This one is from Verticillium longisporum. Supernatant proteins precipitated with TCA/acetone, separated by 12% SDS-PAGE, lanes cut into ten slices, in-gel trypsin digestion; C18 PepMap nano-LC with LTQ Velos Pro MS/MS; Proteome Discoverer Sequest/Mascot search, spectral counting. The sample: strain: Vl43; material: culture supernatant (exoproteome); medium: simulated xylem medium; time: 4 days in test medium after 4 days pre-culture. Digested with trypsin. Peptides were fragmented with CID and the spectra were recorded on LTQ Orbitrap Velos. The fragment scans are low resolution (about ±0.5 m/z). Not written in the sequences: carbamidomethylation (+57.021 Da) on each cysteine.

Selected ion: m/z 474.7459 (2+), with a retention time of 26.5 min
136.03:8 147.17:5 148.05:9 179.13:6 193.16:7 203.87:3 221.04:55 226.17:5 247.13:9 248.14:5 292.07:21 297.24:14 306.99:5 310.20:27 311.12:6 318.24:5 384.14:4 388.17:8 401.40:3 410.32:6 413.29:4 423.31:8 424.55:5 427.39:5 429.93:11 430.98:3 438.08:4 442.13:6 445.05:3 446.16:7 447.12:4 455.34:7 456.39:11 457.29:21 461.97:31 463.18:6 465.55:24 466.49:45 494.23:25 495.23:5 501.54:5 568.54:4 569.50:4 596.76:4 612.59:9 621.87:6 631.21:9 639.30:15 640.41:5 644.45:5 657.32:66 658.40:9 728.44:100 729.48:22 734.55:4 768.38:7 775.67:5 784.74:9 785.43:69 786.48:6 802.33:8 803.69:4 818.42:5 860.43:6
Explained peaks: y1 +K at 147.17, y2 +Y at 310.20, y3 +I at 423.31, y4 +A at 494.23, y5 +Y at 657.32, y6 +A at 728.44, y7 +G at 785.43, b2 +YG at 221.04, b3 +A at 292.07, b6 +YAI at 639.30, b7 +Y at 802.33, y7-NH3 at 768.38, a2 at 193.16, prec-H2O²⁺ at 465.55, y4+i at 495.23, y5+i at 658.40, y6+i at 729.48, y7+i at 786.48
Leading candidate: YGAYAIYK - 99%
PTMs: none
Calculated mass: 947.4753 Da
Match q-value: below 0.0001
Observed mass: 947.477 Da